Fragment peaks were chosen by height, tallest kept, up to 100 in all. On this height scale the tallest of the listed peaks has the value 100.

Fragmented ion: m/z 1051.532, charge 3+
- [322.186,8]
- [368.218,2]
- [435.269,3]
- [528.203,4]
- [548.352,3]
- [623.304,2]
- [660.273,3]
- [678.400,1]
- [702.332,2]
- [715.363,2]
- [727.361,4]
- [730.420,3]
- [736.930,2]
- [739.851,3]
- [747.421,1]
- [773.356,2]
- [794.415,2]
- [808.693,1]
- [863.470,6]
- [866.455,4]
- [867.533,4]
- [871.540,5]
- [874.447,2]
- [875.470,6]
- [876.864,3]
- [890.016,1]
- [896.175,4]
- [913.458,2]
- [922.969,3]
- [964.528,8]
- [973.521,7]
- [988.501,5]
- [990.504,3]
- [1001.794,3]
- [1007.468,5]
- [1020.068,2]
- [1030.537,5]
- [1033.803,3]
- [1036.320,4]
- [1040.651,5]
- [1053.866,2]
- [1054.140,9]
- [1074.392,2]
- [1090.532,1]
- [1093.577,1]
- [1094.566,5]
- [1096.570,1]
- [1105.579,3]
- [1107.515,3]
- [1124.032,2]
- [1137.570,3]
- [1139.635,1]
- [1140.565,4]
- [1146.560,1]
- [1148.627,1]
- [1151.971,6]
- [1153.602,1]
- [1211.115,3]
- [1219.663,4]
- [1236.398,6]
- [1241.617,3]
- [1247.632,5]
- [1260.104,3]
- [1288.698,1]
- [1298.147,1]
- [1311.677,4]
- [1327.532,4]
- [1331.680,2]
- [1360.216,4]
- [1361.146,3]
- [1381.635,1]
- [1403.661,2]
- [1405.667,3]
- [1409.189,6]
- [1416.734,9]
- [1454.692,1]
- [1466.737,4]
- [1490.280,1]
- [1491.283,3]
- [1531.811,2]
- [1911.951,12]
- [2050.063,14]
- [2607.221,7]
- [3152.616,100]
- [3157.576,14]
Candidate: SIKETSVEVEWDPLDIAFETWEIIFR
How sure: 0.90
PTMs: none; Calculated mass: 3151.5754 Da; Explained intensity: 14%; Protein: Tenascin (TNC, P24821); Residues: 722-747; Organism: Homo sapiens; Precursor neutral mass: 3151.574 Da; Order not fixed by the main ion series: S1-E8, E10-D12, P13-I16, A17-F18, W21-E22, F25-R26
Interpreted peaks:
- y2, 322.186
- y7, 964.528
- b9, 973.521
- y14++, 875.470
- y6, 863.470
- y14-H2O++, 866.455
- y10, 1311.677
- y4, 548.352
- y3, 435.269
- b8, 874.447
- b12++, 702.332
- b12, 1403.661
- y17++, 1090.532
- y8, 1093.577

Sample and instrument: The sample was prepared from Homo sapiens. Digestion: trypsin. Analysis was carried out on maXis.